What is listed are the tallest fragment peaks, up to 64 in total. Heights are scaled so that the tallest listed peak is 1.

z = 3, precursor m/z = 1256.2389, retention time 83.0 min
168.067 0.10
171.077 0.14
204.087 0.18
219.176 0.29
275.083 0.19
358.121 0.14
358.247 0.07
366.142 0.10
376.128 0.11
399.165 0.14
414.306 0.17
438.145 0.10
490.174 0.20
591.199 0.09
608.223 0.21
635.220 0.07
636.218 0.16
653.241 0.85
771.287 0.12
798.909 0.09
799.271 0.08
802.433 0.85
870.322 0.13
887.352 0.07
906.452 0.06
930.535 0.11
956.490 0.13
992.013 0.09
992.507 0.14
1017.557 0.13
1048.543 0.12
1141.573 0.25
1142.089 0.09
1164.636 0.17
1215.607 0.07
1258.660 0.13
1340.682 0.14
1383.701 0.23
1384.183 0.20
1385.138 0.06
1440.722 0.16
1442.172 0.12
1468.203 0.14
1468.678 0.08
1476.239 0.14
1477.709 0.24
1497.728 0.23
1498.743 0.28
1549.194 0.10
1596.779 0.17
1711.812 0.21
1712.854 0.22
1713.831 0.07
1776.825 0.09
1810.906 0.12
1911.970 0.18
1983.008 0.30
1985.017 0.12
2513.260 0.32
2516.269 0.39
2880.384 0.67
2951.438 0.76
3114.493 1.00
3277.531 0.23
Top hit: [Carbamidomethyl]-GTC[Carbamidomethyl]NYYANSYSFWLATVDVSDMFSKPQSETLK, probability 0.60; or other, probability 0.40
Measured neutral mass: 3765.695 Da
Peak labels:
ion	m/z
y27	3114.493
b5	653.241
y7	802.433
y26	2951.438
y25	2880.384
y22	2516.269
y18	1983.008
y13 iso1	1498.743
y20++	1141.573
y13	1497.728
y24++	1383.701
y28	3277.531
y15	1711.812
b4	490.174
internal C[Carbamidomethyl]N	275.083
y17	1911.970
y10	1164.636
y14	1596.779
b5-NH3	636.218
y25++	1440.722
b3-H2O	358.121
y18++ iso1	992.507
y26++	1476.239
y9	1017.557
y17++	956.490
b7-NH3	870.322
y16	1810.906
y19++	1048.543
y8	930.535
b3	376.128
internal C[Carbamidomethyl]NY	438.145
y18++	992.013
y14++	798.909
b6-NH3	799.271
b5-H2O	635.220
b7	887.352

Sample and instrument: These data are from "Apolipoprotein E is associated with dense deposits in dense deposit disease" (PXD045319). This sample is of Homo sapiens origin. Experimental condition: material: laser-microdissected glomeruli (FFPE kidney biopsy); clinical group: dense deposit disease. Protein digestion was performed with trypsin.